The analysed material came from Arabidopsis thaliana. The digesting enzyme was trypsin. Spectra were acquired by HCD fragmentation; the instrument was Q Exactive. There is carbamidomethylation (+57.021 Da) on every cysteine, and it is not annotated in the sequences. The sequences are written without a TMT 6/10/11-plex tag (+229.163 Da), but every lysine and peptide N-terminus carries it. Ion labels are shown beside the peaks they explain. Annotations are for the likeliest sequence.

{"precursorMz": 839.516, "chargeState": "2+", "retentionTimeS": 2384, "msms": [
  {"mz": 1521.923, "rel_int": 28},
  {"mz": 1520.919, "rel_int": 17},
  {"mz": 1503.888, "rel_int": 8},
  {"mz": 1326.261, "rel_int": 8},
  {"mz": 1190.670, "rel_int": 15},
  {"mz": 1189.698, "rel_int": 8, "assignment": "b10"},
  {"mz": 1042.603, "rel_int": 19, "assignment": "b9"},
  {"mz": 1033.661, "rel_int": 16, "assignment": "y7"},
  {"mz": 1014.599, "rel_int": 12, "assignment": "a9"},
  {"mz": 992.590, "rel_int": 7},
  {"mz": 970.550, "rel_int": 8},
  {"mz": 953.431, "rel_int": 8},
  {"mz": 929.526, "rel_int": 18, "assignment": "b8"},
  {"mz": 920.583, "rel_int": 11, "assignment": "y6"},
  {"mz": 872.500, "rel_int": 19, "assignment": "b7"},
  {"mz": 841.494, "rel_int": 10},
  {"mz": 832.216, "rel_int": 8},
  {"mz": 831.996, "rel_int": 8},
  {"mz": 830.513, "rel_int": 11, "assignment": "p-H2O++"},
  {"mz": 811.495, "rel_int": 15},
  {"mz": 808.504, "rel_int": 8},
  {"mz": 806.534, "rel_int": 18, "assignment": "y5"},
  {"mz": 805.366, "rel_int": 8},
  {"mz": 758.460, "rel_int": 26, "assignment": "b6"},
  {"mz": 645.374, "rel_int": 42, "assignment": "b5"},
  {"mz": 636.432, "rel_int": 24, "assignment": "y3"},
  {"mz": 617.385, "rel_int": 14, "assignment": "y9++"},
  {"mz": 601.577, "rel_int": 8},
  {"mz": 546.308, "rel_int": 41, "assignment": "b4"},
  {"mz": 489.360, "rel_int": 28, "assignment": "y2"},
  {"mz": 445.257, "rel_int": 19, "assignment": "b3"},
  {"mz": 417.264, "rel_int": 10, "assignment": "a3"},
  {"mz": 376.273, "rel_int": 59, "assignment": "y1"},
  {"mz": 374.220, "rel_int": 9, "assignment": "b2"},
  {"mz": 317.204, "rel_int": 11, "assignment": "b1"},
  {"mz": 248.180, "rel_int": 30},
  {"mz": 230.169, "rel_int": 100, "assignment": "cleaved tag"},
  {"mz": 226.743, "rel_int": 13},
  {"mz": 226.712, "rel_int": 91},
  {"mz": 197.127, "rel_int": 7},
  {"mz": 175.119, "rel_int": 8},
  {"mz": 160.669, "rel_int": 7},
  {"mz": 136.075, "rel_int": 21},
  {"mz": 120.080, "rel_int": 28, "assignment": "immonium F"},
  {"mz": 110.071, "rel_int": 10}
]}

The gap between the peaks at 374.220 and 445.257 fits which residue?
The spacing comes out at 71.037. That corresponds to alanine (A), residue mass 71.037.

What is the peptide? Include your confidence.
* SGATVINGLFLK [confident]